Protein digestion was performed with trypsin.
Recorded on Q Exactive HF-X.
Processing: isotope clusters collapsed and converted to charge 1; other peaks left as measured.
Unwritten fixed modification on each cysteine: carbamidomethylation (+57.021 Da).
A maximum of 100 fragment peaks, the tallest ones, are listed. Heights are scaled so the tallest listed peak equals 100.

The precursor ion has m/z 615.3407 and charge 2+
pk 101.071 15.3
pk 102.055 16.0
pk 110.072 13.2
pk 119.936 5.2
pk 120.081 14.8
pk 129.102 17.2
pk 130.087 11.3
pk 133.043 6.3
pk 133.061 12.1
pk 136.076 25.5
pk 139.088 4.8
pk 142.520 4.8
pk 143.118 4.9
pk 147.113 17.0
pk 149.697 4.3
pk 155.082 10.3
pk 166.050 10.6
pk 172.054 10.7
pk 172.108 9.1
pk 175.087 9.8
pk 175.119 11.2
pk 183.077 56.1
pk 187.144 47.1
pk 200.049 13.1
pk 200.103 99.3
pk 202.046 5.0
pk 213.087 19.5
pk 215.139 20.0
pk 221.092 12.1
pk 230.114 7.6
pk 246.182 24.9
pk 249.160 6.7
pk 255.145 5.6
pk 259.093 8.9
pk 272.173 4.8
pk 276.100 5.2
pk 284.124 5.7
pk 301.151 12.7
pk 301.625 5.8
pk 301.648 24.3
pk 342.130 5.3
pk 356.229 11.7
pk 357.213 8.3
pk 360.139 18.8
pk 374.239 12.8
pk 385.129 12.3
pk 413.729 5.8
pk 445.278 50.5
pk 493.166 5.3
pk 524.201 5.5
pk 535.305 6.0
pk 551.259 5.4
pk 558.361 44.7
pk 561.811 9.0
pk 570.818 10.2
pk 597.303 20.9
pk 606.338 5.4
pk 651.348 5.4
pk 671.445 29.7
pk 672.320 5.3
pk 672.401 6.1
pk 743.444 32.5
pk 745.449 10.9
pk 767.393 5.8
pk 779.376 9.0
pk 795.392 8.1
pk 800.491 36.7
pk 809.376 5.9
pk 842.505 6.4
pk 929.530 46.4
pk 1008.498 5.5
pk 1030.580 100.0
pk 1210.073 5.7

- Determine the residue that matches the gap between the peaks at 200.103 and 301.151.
  Spacing 101.048 -> threonine (T), residue mass 101.048.

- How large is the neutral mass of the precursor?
  The m/z less the proton mass (1.00728), all multiplied by 2, is 1228.667 Da.

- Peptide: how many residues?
  It contains 11 residues.

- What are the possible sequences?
  AQTEEILAQVK
Estimated confidence: 99%

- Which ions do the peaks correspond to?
  y9 = 1030.58 | b2 = 200.10 | b2-NH3 = 183.08 | y4 = 445.28 | y8 = 929.53 | y5 = 558.36 | y7 = 800.49 | y6 = 671.45 | y2 = 246.18 | internal TEE = 360.14 | y1-H2O = 129.10 | y1 = 147.11 | immonium E = 102.06 | immonium Q = 101.07 | y3 = 374.24 | b3 = 301.15 | y3-H2O = 356.23 | y1-NH3 = 130.09 | y10-H2O++ = 570.82 | a2 = 172.11 | internal EE = 259.09 | y3-NH3 = 357.21 | internal QT = 230.11 | b7-H2O = 767.39 | b3-NH3 = 284.12 | parent-H2O++ = 606.34 | b6 = 672.32 | internal TEE-H2O = 342.13